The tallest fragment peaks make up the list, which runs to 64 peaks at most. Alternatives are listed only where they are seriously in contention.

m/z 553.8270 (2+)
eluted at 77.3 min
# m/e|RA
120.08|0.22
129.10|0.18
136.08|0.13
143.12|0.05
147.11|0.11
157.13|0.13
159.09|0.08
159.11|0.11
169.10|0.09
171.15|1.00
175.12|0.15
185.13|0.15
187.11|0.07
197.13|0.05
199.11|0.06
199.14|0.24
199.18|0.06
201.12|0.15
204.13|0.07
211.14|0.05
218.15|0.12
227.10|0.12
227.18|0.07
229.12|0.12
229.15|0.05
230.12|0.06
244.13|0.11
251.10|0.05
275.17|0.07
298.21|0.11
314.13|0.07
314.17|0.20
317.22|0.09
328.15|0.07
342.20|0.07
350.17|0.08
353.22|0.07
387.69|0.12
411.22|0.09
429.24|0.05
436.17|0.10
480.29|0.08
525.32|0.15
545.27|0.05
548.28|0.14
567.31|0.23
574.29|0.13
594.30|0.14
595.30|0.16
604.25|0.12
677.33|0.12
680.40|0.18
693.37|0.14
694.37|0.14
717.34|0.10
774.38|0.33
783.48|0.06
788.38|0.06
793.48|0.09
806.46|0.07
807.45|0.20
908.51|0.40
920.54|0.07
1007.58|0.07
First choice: VVDLISYVAK
Chance of being right: 99%
Chemical formula: C52H87N11O15; Error: +1.0 ppm; Matched intensity: 42%; Bonds covered: 9 of 9; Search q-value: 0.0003; Precursor neutral mass: 1105.639 Da
Interpreted peaks:
mz,ion
129.10,y1-18
136.08,imm(Y)
147.11,y1
171.15,a2
199.14,b2
201.12,y2-17
218.15,y2
314.17,b3
317.22,y3
342.20,int(DLI)
350.17,int(SYV)
429.24,int(DLIS)
480.29,y4
567.31,y5
680.40,y6
793.48,y7
908.51,y8
1007.58,y9

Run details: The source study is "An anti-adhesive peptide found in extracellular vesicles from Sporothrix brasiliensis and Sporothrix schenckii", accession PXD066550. The biological material was derived from Sporothrix sp. The enzyme used for digestion was trypsin. Spectra were acquired by HCD fragmentation; the instrument was Orbitrap Exploris 480.